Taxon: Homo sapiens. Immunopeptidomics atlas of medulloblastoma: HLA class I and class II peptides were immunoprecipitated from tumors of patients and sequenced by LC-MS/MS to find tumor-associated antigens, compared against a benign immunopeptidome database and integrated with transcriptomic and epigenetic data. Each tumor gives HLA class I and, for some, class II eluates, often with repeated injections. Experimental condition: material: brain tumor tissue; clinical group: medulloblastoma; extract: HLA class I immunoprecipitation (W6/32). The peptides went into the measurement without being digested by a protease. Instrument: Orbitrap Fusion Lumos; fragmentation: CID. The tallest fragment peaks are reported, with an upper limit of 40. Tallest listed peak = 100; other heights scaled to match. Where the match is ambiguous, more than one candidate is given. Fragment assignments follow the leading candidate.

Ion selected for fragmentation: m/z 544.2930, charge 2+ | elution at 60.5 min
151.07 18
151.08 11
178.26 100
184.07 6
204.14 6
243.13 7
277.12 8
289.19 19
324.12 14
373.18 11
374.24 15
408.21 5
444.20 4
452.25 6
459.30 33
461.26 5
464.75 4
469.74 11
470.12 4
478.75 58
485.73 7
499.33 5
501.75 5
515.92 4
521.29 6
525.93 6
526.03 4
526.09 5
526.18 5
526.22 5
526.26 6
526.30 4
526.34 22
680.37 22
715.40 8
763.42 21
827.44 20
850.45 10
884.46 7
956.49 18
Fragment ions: 243.13 y_2-H2O, 373.18 b_3, 408.21 y_3, 469.74 b_8-H2O^2+, 478.75 b_8^2+, 521.29 y_4, 680.37 b_6, 715.40 y_6, 827.44 b_7, 956.49 b_8
What it could be:
1) SERPPIFEI 99%
Modified residues: none; Elemental formula: C50H78N12O15; Theoretical neutral mass: 1086.5710 Da; Error: +0.4 ppm; Explained intensity: 31%; Bonds covered: 5 of 8; Species: Homo sapiens; Stretches of unproven order: S1-R3